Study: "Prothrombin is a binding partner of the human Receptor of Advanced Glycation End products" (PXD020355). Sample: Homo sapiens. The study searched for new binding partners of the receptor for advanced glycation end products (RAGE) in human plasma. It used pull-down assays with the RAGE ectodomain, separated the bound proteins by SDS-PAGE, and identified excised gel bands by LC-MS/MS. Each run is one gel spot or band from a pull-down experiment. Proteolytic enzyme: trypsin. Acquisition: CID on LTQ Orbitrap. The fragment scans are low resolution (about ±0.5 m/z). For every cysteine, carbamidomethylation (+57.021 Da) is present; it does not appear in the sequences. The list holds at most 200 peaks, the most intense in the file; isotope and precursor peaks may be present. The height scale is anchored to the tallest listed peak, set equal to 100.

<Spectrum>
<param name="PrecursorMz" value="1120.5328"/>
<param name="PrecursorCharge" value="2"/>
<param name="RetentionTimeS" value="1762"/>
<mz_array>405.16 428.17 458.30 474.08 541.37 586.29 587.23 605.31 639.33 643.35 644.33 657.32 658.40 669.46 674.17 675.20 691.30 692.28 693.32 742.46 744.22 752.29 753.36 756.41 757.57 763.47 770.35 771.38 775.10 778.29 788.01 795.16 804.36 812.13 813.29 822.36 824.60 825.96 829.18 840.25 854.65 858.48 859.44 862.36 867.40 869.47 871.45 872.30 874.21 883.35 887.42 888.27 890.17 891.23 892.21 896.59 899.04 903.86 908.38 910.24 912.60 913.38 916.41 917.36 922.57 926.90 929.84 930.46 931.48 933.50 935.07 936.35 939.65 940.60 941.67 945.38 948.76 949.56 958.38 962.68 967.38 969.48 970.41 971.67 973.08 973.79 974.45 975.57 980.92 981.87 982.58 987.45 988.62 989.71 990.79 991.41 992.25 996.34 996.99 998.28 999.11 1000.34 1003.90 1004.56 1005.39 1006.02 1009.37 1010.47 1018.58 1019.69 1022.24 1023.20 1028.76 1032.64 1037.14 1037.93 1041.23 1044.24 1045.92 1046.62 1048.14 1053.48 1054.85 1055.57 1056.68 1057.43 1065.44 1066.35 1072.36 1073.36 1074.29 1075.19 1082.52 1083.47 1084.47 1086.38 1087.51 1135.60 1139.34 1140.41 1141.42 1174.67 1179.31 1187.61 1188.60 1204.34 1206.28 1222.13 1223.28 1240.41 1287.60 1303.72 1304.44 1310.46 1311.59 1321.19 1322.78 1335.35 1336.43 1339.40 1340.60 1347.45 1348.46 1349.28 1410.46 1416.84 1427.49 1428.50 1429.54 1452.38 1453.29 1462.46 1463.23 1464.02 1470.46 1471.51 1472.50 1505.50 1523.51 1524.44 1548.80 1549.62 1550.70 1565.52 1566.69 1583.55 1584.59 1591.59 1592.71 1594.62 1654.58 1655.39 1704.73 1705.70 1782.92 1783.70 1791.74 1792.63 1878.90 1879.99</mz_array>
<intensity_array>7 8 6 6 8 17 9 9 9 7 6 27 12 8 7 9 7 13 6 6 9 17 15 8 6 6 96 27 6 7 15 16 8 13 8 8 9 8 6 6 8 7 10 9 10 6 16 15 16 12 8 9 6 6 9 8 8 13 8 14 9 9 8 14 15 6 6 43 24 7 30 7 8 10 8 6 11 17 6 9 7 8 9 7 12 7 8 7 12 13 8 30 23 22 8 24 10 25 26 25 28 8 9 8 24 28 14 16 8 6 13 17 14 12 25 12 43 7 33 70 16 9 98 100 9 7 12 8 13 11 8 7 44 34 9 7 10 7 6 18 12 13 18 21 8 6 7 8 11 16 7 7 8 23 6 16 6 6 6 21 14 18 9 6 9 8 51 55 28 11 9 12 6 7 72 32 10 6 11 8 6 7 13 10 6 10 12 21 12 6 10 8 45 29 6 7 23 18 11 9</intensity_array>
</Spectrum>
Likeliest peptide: TKDLQAICGISCDELSSMVL [firm]
Modifications: only the fixed ones
Formula: C92H158N24O34S3
Monoisotopic mass: 2239.0534 Da
Matched intensity: 33%
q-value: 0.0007
Organism: Homo sapiens
Measured neutral mass: 2239.051 Da
Order taken from the database: T1-L4, C12-D13, M18-V19
Annotation: 778.29 (y7); 1053.48 (y9); 1140.41 (y10); 1310.46 (y12); 1470.46 (y13); 1583.55 (y14); 1654.58 (y15); 458.30 (b4); 586.29 (b5); 657.32 (b6); 770.35 (b7); 930.46 (b8); 987.45 (b9); 1187.61 (b11); 1591.59 (b14); 1704.73 (b15); 1791.74 (b16); 1878.90 (b17); 1054.85 (b19^2); 639.33 (b6-H2O); 752.29 (b7-H2O); 913.38 (b8-NH3); 969.48 (b9-H2O); 970.41 (b9-NH3); 1082.52 (b10-H2O); 742.46 (a7); 587.23 (b5 isotope); 658.40 (b6 isotope); 771.38 (b7 isotope); 931.48 (b8 isotope); 988.62 (b9 isotope); 1083.47 (b10-H2O isotope); 1141.42 (y10 isotope); 1188.60 (b11 isotope); 1311.59 (y12 isotope); 1471.51 (y13 isotope); 1584.59 (y14 isotope); 1592.71 (b14 isotope); 1655.39 (y15 isotope); 1705.70 (b15 isotope); 1792.63 (b16 isotope); 1879.99 (b17 isotope)